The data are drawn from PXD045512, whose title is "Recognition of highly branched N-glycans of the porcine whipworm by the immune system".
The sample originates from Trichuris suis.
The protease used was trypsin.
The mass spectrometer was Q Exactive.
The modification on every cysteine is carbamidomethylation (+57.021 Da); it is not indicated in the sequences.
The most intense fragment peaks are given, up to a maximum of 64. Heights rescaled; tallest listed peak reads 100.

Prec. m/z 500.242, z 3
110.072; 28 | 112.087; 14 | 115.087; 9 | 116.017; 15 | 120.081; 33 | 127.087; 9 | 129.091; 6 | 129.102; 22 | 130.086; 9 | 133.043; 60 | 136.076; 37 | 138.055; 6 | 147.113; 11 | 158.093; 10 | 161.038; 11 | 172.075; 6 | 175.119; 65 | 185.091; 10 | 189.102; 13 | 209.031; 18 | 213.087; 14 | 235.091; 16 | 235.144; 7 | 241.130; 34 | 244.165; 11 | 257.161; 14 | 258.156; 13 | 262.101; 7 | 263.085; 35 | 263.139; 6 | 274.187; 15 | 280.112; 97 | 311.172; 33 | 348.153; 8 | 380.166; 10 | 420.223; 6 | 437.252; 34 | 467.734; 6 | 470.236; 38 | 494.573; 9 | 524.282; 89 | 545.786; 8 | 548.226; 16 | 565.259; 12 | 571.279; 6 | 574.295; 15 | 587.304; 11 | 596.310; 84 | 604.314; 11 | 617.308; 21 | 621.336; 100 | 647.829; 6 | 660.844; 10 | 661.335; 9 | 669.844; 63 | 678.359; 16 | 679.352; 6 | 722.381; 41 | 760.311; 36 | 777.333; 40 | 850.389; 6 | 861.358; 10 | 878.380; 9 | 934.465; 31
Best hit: CFTRPDTPSYVR
Confidence: 99%
Modifications: only the fixed ones
Monoisotopic mass: 1497.7034 Da
Intensity explained: 77%
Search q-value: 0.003
What each peak is: 112.087 is imm(R-NH3); 120.081 is imm(F); 133.043 is a1; 136.076 is imm(Y); 158.093 is y1-NH3; 175.119 is y1; 185.091 is int PS; 213.087 is int PD; 235.144 is int YV-CO; 257.161 is y2-NH3; 258.156 is int TR; 263.139 is int YV; 274.187 is y2; 280.112 is a2; 311.172 is y5++; 348.153 is int PSY; 380.166 is b6-H2O++; 420.223 is y3-NH3; 437.252 is y3; 467.734 is y8++; 470.236 is int TRPD; 494.573 is parent-NH3+++; 524.282 is y4; 545.786 is y9++; 548.226 is b4-NH3; 565.259 is b4; 587.304 is y10-H2O++; 596.310 is y10++; 604.314 is y5-NH3; 621.336 is y5; 660.844 is y11-H2O++; 661.335 is y11-NH3++; 669.844 is y11++; 722.381 is y6; 760.311 is b6-NH3; 777.333 is b6; 850.389 is a7; 861.358 is b7-NH3; 878.380 is b7; 934.465 is y8